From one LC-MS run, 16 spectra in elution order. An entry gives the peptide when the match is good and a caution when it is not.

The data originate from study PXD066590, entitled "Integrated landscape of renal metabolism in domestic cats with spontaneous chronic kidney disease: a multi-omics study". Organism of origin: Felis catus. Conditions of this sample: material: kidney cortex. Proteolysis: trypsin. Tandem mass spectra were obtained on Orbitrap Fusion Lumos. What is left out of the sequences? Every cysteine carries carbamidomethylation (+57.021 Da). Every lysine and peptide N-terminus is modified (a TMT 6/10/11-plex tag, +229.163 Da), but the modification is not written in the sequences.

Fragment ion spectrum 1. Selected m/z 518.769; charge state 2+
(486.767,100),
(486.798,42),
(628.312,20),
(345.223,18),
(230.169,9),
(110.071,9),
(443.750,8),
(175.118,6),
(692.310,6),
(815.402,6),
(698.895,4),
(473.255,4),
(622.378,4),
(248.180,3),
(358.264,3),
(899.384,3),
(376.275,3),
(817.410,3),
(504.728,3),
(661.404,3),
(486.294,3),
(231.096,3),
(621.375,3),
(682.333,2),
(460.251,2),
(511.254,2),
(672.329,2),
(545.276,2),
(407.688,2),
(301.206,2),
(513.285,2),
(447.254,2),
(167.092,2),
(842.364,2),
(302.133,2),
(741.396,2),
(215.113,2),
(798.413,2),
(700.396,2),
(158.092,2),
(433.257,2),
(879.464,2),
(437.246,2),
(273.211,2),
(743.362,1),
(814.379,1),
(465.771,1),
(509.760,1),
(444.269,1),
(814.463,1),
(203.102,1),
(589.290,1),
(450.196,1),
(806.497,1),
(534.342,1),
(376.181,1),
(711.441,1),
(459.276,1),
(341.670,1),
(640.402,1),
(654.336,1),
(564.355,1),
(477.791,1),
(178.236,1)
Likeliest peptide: AM(+15.99)EDLGR
Chance of being right: 0.90
Peak assignments:
158.092  y_1-NH3+
175.118  y_1+
215.113  y_2-NH3+
230.169  intact tag
273.211  a_1+
301.206  b_1+
345.223  y_3+
460.251  y_4+
486.767  parent-CH4SO++
509.760  parent-H2O++
513.285  b_3-CH4SO+
589.290  y_5+
628.312  b_4-CH4SO+
672.329  y_6-CH4SO+
692.310  b_4+
741.396  b_5-CH4SO+
798.413  b_6-CH4SO+

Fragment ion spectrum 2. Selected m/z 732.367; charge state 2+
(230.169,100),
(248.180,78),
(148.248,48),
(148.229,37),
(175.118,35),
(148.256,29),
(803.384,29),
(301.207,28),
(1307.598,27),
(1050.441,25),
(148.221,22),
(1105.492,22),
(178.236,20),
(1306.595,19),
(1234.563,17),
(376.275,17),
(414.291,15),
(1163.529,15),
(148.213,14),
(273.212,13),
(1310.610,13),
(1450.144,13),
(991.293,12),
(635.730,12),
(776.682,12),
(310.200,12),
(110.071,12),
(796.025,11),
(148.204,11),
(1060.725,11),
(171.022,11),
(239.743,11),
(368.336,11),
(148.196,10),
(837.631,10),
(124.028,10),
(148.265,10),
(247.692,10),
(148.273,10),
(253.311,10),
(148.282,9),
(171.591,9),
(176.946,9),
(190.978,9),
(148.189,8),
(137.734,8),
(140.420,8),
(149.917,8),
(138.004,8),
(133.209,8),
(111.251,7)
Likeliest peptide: ALCGGDCAAALR
Chance of being right: 0.90
Peak assignments:
175.118  y_1+
230.169  intact tag
273.212  a_1+
301.207  b_1+
414.291  b_2+
803.384  b_6+
1050.441  y_10+
1105.492  b_9+
1163.529  y_11+

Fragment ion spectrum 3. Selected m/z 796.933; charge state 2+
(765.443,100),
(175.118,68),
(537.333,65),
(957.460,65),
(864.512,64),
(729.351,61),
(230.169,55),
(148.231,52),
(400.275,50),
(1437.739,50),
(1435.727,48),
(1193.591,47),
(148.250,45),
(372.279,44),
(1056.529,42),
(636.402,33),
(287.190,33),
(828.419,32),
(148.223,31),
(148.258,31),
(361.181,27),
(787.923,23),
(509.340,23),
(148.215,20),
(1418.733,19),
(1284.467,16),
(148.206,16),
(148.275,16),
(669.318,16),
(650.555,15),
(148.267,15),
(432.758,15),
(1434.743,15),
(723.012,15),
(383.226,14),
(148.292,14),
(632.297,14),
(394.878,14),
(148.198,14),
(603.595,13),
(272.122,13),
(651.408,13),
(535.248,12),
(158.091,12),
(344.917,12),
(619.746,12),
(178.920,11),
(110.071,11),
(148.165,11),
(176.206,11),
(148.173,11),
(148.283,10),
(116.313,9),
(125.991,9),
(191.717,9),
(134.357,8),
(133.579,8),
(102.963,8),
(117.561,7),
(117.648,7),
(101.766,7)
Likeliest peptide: GIHVEVPAAEADR
Chance of being right: 0.99
Peak assignments:
110.071  imm. H
158.091  y_1-NH3+
175.118  y_1+
230.169  intact tag
272.122  int AAE
287.190  b_1+
361.181  y_3+
372.279  a_2+
400.275  b_2+
432.758  b_6++
509.340  a_3+
537.333  b_3+
632.297  y_6+
636.402  b_4+
729.351  y_7+
765.443  b_5+
787.923  parent-H2O++
828.419  y_8+
864.512  b_6+
957.460  y_9+
1056.529  y_10+
1193.591  y_11+
1418.733  b_12+

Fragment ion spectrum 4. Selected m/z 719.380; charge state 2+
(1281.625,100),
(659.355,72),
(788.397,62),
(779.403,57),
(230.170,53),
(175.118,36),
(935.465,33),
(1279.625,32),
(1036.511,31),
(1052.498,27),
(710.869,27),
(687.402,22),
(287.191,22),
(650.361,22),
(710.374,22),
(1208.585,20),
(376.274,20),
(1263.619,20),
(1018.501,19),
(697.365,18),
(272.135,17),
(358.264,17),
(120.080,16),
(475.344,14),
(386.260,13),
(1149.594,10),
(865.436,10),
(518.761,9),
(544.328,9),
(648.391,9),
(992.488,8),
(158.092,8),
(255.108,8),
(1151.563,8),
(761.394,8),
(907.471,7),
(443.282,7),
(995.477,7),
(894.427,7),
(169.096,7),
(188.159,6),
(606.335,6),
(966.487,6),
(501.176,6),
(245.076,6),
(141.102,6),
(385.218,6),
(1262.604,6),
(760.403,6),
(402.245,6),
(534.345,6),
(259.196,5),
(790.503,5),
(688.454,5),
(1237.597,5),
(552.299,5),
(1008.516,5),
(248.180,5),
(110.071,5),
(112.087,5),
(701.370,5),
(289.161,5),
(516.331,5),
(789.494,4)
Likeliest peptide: GVGTDEFTLNR
Chance of being right: 0.99
Peak assignments:
112.087  imm. R-NH3
120.080  imm. F
158.092  y_1-NH3+
175.118  y_1+
230.170  intact tag
245.076  int DE
259.196  a_1+
272.135  y_2-NH3+
287.191  b_1+
289.161  y_2+
358.264  a_2+
385.218  y_3-NH3+
386.260  b_2+
402.245  y_3+
443.282  b_3+
516.331  a_4+
544.328  b_4+
650.361  y_5+
659.355  b_5+
710.374  parent-H2O++
710.869  parent-NH3++
760.403  a_6+
761.394  y_6-H2O+
779.403  y_6+
788.397  b_6+
894.427  y_7+
907.471  a_7+
935.465  b_7+
995.477  y_8+
1008.516  a_8+
1018.501  b_8-H2O+
1036.511  b_8+
1052.498  y_9+
1149.594  b_9+
1151.563  y_10+

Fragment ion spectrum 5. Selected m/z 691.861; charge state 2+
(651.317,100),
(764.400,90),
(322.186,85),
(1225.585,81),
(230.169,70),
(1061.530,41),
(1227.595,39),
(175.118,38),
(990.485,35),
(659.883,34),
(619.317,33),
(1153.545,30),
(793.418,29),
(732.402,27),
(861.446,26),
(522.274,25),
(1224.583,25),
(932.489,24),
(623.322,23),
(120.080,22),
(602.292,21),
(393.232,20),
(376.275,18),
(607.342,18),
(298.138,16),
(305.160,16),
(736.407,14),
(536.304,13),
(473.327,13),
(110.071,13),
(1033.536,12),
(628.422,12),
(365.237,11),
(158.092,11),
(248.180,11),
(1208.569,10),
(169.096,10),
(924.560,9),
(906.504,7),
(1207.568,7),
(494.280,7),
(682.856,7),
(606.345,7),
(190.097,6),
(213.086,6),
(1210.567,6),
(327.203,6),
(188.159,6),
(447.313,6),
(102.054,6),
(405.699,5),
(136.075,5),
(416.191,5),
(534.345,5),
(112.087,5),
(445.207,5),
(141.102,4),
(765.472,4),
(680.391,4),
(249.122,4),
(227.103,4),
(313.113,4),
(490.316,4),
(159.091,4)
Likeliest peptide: YEEIPAEFR
Chance of being right: 0.99
Peak assignments:
102.054  imm. E
112.087  imm. R-NH3
120.080  imm. F
136.075  imm. Y
141.102  int PA-CO
158.092  y_1-NH3+
169.096  int PA
175.118  y_1+
230.169  intact tag
298.138  int PAE
305.160  y_2-NH3+
322.186  y_2+
365.237  a_1+
393.232  b_1+
445.207  int PAEF
494.280  a_2+
522.274  b_2+
602.292  y_5-NH3+
619.317  y_5+
623.322  a_3+
651.317  b_3+
682.856  parent-H2O++
732.402  y_6+
736.407  a_4+
764.400  b_4+
861.446  b_5+
932.489  b_6+
990.485  y_8+
1033.536  a_7+
1061.530  b_7+

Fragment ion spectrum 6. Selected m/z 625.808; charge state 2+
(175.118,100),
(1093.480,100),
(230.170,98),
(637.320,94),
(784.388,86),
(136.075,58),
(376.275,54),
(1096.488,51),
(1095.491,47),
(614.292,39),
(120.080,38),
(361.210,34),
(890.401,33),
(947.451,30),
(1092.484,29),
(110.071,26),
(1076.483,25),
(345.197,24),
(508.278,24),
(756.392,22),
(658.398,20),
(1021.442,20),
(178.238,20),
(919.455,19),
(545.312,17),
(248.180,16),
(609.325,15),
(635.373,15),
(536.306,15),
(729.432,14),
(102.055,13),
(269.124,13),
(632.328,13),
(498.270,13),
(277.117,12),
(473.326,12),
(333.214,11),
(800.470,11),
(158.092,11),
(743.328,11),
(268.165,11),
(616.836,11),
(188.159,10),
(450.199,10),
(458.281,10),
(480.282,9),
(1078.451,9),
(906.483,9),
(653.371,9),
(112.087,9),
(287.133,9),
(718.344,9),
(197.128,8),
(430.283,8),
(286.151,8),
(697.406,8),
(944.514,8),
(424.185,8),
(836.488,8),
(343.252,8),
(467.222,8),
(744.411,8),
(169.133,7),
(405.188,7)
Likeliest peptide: MFEFYER
Chance of being right: 0.99
Peak assignments:
102.055  imm. E
112.087  imm. R-NH3
120.080  imm. F
136.075  imm. Y
158.092  y_1-NH3+
175.118  y_1+
230.170  intact tag
277.117  int FE
286.151  y_2-H2O+
287.133  y_2-NH3+
333.214  a_1+
361.210  b_1+
424.185  int FEF
450.199  y_3-NH3+
467.222  y_3+
480.282  a_2+
508.278  b_2+
609.325  a_3+
614.292  y_4+
637.320  b_3+
743.328  y_5+
756.392  a_4+
784.388  b_4+
890.401  y_6+
919.455  a_5+
947.451  b_5+
1076.483  b_6+

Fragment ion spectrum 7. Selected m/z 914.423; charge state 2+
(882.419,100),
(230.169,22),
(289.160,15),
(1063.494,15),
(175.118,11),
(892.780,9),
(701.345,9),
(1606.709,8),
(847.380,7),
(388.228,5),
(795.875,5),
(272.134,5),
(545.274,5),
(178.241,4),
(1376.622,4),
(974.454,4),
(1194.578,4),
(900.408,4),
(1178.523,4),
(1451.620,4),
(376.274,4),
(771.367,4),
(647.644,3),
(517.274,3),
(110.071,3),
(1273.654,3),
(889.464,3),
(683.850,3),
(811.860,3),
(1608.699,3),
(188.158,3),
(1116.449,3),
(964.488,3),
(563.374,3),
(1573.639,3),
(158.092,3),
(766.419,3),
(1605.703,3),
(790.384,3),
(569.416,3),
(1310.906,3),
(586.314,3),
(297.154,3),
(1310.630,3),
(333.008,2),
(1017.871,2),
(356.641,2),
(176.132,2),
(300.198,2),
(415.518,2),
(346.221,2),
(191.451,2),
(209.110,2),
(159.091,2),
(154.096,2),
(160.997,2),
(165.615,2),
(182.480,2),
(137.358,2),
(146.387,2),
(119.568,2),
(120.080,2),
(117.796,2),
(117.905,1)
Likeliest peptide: M(+15.99)LCDSWCIEAAAR
Chance of being right: 0.90
Peak assignments:
158.092  y_1-NH3+
159.091  imm. W
175.118  y_1+
230.169  intact tag
388.228  y_4+
517.274  y_5+
701.345  b_4-CH4SO+
790.384  y_7+
882.419  parent-CH4SO++
974.454  b_6-CH4SO+
1063.494  y_9+
1178.523  y_10+
1451.620  y_12+

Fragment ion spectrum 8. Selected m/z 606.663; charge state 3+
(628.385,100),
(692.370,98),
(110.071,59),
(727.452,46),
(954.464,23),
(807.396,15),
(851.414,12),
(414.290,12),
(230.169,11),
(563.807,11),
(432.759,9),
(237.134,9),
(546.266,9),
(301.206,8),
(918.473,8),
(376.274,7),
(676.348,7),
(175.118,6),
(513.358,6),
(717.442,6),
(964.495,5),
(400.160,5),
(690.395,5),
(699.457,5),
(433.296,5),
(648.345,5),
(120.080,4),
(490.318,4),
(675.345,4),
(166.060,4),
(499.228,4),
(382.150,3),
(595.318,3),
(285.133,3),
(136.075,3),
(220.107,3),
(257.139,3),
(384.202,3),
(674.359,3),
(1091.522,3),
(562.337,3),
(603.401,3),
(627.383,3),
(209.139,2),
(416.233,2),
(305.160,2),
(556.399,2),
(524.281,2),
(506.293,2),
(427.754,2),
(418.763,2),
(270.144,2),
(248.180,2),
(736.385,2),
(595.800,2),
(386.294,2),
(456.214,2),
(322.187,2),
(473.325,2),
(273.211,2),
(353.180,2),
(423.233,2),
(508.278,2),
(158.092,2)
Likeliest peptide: AIVDVHFDPATTFR
Chance of being right: 0.99
Peak assignments:
110.071  imm. H
120.080  imm. F
158.092  y_1-NH3+
175.118  y_1+
209.139  int VH-CO
230.169  intact tag
237.134  int VH
257.139  int HF-CO
270.144  int PAT
273.211  a_1+
285.133  int HF
301.206  b_1+
305.160  y_2-NH3+
322.187  y_2+
384.202  int VHF
386.294  a_2+
400.160  int HFD
414.290  b_2+
423.233  y_3+
432.759  b_6++
499.228  int DVHF
506.293  b_7++
513.358  b_3+
524.281  y_4+
546.266  y_9++
563.807  b_8++
595.318  y_5+
595.800  y_10++
628.385  b_4+
674.359  y_6-H2O+
675.345  y_6-NH3+
692.370  y_6+
699.457  a_5+
727.452  b_5+
807.396  y_7+
954.464  y_8+
1091.522  y_9+
Another precursor seems to contribute: ADPYIEIVGAEGK, 3+, precursor 607.35. Ions: y_1+ 376.274, b_2+ 416.233, y_2+ 433.296, y_3+ 562.337, b_4+ 676.348, y_5+ 690.395, b_6+ 918.473

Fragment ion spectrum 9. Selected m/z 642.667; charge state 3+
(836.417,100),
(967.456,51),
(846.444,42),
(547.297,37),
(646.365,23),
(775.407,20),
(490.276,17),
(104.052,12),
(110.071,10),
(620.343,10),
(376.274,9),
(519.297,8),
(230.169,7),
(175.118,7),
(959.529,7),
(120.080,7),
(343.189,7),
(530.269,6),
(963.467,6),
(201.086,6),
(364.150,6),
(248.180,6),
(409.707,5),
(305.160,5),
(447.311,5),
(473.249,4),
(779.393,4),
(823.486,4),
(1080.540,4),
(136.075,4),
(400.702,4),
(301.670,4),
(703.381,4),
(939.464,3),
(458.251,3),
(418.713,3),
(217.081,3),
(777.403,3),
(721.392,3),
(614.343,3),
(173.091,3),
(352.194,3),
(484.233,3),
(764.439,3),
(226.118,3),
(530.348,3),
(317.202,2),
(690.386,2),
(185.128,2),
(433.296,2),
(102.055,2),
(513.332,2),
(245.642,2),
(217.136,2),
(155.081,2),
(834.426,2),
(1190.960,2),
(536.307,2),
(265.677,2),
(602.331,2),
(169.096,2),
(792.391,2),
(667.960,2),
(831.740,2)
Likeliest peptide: STTTTDMIAEVGPAFR
Chance of being right: 0.99
Peak assignments:
102.055  imm. E
104.052  imm. M
120.080  imm. F
155.081  int GP
169.096  int PA
173.091  int AE-CO
175.118  y_1+
185.128  int IA
201.086  int AE
217.081  int TD
226.118  int GPA
230.169  intact tag
245.642  y_4++
305.160  y_2-NH3+
317.202  b_1+
473.249  y_4-NH3+
490.276  y_4+
519.297  b_3+
530.269  y_5-NH3+
547.297  y_5+
602.331  b_4-H2O+
620.343  b_4+
646.365  y_6+
703.381  b_5-H2O+
721.392  b_5+
775.407  y_7+
836.417  b_6+
846.444  y_8+
939.464  a_7+
959.529  y_9+
967.456  b_7+
1080.540  b_8+

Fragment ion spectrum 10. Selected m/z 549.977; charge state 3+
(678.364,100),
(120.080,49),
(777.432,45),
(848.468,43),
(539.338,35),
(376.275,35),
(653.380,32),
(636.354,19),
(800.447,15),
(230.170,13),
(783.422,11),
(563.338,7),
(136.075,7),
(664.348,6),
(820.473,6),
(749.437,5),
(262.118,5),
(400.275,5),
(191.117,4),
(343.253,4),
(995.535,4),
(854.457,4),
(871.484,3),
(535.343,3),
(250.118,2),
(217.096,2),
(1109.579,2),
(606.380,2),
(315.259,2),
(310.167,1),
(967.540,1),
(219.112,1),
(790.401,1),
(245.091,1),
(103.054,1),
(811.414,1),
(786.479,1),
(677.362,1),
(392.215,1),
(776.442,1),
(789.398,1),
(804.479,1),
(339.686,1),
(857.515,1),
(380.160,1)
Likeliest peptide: LGYDVAFNYK
Chance of being right: 0.99
Peak assignments:
120.080  imm. F
136.075  imm. Y
191.117  int AF-CO
219.112  int AF
230.170  intact tag
262.118  int FN
315.259  a_1+
343.253  b_1+
376.275  y_1+
392.215  y_4-NH3++
400.275  b_2+
535.343  a_3+
539.338  y_2+
563.338  b_3+
636.354  y_3-NH3+
653.380  y_3+
678.364  b_4+
749.437  a_5+
777.432  b_5+
783.422  y_4-NH3+
800.447  y_4+
820.473  a_6+
848.468  b_6+
854.457  y_5-NH3+
871.484  y_5+
967.540  a_7+
995.535  b_7+
1109.579  b_8+

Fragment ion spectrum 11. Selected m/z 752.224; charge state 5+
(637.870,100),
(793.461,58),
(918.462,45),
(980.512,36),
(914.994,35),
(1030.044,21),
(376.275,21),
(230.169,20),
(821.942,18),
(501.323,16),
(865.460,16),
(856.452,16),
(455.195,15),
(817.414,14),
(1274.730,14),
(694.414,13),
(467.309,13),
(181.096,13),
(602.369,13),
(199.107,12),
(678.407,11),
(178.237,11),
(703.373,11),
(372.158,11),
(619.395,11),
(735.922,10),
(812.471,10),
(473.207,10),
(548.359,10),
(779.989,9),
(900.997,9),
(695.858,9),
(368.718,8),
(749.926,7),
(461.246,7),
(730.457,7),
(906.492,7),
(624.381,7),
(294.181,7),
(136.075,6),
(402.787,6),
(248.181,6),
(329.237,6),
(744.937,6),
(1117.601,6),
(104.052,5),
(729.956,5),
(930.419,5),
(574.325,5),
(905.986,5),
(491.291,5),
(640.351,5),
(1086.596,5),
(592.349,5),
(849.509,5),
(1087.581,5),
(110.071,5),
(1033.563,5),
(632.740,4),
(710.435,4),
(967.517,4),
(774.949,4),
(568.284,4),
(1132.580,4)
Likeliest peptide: VATPVDWKDGDSVMVLPTIPEDEAKK
Chance of being right: 0.99
Peak assignments:
104.052  imm. M
181.096  int TP-H2O
199.107  int TP
230.169  intact tag
329.237  b_1+
376.275  y_1+
402.787  y_3++
467.309  y_4++
501.323  b_3+
637.870  y_7++
678.407  b_8++
694.414  y_8++
735.922  b_9++
744.937  y_9++
793.461  y_10++
812.471  b_6+
821.942  b_11++
856.452  b_12-H2O++
865.460  b_12++
905.986  b_13-H2O++
906.492  b_13-H2O++ iso1
914.994  b_13++
980.512  b_14++
1030.044  b_15++
1086.596  b_16++
1274.730  y_7+

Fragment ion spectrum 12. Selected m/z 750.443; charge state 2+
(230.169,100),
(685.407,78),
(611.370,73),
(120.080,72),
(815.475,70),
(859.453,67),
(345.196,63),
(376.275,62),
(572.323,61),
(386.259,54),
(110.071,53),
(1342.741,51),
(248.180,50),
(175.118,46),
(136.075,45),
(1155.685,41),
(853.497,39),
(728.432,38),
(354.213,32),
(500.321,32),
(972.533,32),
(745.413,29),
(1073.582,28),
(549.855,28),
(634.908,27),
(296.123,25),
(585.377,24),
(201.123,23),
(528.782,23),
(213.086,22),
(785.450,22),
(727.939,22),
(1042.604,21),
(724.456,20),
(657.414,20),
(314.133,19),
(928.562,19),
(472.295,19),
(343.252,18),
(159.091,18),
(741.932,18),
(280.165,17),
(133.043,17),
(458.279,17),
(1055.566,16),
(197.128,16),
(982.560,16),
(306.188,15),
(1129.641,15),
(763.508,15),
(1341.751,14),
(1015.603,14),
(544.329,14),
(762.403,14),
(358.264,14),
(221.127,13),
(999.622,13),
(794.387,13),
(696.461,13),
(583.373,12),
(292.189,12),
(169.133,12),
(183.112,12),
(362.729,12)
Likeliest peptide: DLNLPVTFPVR
Chance of being right: 0.99
Peak assignments:
120.080  imm. F
175.118  y_1+
230.169  intact tag
345.196  b_1+
354.213  y_3-NH3+
458.279  b_2+
544.329  a_3+
572.323  b_3+
657.414  a_4+
685.407  b_4+
741.932  parent-NH3++
815.475  y_7+
928.562  y_8+
1042.604  y_9+
1129.641  b_8+
1155.685  y_10+

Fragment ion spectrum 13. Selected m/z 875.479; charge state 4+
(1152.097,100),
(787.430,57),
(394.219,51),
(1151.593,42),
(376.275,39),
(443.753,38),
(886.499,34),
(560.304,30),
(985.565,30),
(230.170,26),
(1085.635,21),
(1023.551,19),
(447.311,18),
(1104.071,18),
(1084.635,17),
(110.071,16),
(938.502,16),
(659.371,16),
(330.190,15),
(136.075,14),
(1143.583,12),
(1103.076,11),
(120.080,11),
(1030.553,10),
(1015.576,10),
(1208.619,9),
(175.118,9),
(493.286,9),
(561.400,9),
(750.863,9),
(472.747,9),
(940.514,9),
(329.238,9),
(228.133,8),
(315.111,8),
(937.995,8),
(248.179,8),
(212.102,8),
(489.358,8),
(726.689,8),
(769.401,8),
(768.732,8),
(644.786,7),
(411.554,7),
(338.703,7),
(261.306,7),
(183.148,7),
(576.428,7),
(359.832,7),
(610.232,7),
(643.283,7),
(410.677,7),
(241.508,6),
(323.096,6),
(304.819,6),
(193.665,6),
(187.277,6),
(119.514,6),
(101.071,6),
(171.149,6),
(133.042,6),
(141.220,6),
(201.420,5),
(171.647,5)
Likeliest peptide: VACVQVVVIPCGITNALSEEDRDALIAK
Chance of being right: 0.90
Peak assignments:
101.071  imm. Q
133.042  imm. C(cam)
230.170  intact tag
315.111  int PCG
329.238  b_1+
376.275  y_1+
447.311  y_2+
560.304  b_3+
643.283  int PCGITN
659.371  b_4+
787.430  b_5+
886.499  b_6+
937.995  y_15++
938.502  y_15++ iso1
985.565  b_7+
1084.635  b_8+
1085.635  b_8+ iso1
1103.076  y_18++
1151.593  y_19++
1152.097  y_19++ iso1

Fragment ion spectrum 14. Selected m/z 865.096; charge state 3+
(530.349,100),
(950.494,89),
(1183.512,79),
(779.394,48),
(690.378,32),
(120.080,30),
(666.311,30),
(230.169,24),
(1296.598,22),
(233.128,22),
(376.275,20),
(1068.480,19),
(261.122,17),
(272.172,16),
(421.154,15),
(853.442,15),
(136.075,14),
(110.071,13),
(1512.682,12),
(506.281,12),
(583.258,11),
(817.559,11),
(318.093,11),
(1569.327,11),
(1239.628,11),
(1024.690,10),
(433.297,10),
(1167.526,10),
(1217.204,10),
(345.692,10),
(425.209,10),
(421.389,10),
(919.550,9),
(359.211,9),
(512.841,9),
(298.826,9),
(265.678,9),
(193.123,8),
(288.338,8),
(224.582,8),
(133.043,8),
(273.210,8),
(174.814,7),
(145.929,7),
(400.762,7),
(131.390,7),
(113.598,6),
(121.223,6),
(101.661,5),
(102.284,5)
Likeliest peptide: EFCISSDDLFSLPYCPGK
Chance of being right: 0.99
Peak assignments:
120.080  imm. F
133.043  imm. C(cam)
136.075  imm. Y
230.169  intact tag
233.128  int PY-CO
261.122  int PY
265.678  y_3++
318.093  int SDD
345.692  y_4++
359.211  b_1+
376.275  y_1+
421.154  int PYC
433.297  y_2+
506.281  b_2+
530.349  y_3+
666.311  b_3+
690.378  y_4+
779.394  b_4+
853.442  y_5+
950.494  y_6+
1068.480  b_7+
1183.512  b_8+
1296.598  b_9+
1512.682  b_11-H2O+

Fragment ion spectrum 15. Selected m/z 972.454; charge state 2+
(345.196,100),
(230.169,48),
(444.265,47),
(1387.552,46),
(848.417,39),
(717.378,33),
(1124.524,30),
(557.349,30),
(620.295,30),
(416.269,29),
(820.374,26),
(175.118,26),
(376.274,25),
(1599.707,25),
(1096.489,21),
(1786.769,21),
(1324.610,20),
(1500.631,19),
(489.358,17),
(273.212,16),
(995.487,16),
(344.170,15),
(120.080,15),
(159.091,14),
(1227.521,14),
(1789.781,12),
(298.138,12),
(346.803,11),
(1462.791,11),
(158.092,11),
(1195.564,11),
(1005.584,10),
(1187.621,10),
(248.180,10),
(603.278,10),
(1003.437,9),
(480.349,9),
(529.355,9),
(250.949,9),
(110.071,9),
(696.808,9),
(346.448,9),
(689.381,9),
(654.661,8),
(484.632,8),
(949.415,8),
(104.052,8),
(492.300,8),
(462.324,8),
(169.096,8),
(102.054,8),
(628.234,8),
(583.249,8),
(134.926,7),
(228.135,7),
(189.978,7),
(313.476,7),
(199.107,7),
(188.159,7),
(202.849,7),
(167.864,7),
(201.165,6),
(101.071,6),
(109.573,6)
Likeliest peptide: DVLCMFEAEMQWR
Chance of being right: 0.99
Peak assignments:
101.071  imm. Q
102.054  imm. E
104.052  imm. M
120.080  imm. F
158.092  y_1-NH3+
159.091  imm. W
175.118  y_1+
230.169  intact tag
344.170  y_2-NH3+
345.196  b_1+
416.269  a_2+
444.265  b_2+
529.355  a_3+
557.349  b_3+
620.295  y_4+
689.381  a_4+
717.378  b_4+
820.374  y_6+
848.417  b_5+
949.415  y_7+
995.487  b_6+
1096.489  y_8+
1124.524  b_7+
1195.564  b_8+
1227.521  y_9+
1324.610  b_9+
1387.552  y_10+
1500.631  y_11+
1599.707  y_12+

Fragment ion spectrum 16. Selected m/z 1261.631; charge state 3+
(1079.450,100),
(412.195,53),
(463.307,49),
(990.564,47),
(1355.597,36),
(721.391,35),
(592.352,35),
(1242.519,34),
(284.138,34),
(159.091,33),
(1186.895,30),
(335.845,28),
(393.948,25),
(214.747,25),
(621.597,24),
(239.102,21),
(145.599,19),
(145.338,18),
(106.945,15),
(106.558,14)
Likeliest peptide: MNEDTGSDYITPWQLSQVVDGGGIGIVEESK
Chance of being right: 0.60
Could also be: anything else, 0.40
Peak assignments:
159.091  imm. W
284.138  int PW
412.195  int PWQ
463.307  y_2+
592.352  y_3+
721.391  y_4+
990.564  y_7+
1079.450  b_8+
1242.519  b_9+
1355.597  b_10+